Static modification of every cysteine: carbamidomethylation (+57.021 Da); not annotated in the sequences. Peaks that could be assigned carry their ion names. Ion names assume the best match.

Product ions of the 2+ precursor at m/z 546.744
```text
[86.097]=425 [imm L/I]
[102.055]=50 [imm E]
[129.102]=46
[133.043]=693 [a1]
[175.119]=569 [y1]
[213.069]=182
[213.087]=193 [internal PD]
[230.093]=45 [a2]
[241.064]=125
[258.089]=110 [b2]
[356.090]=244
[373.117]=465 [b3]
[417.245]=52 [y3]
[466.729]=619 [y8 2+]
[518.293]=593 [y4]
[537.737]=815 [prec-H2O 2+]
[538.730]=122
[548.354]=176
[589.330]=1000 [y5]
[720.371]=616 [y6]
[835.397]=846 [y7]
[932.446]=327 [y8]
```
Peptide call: CPDMATLER
How sure: near certain
Modifications: only the fixed ones
Molecular formula: C43H73N13O16S2
Intensity explained: 89%
Bonds covered: 7 of 8
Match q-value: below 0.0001
Source protein: N5-carboxyaminoimidazole ribonucleotide synthase (purK, Q88C48)
Position in protein: 341-349
Neutral mass: 1091.473 Da
Residues the ladder does not order: L7-E8

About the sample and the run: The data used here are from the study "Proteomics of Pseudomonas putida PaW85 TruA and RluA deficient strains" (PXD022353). The specimen is from Pseudomonas putida KT2440. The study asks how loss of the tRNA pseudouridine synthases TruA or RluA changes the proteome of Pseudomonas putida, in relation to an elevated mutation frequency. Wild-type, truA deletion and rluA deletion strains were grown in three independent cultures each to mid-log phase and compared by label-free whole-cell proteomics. Conditions of this sample: strain: PaW85 (KT2440 isogenic); material: whole cells; genotype: truA deletion; medium: M9 glucose + casamino acids; time: mid-log phase. Cleavage enzyme: trypsin. Instrument | LTQ Orbitrap XL.